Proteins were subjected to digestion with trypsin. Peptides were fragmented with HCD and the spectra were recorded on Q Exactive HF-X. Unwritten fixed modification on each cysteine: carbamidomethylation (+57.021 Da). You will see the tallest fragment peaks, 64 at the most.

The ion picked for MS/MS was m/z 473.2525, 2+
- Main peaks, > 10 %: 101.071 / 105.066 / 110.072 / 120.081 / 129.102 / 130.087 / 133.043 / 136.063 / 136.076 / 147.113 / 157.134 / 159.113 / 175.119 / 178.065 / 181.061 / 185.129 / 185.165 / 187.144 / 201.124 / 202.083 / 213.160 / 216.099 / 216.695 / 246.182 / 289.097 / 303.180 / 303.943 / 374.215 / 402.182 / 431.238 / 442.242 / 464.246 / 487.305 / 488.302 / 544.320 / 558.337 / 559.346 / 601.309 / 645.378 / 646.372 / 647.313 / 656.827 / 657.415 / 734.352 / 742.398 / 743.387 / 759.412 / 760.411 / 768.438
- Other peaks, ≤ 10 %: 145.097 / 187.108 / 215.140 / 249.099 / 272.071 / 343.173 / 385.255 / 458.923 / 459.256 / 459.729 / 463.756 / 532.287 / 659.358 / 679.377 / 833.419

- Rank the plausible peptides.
  1. CQLLQQR (prob. 0.99)

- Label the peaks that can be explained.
  imm. Q 101.071
a(1) 133.043
y(1) 175.119
b(2)-NH3 272.071
b(2) 289.097
y(2) 303.180
b(3) 402.182
y(3) 431.238
precursor-H2O++ 464.246
y(4) 544.320
y(6)-NH3 768.438

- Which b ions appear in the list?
  b2 and b3.

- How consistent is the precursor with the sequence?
  By calculation the m/z is 473.2504, which means an error of +4.5 ppm.

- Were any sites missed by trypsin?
  There are none.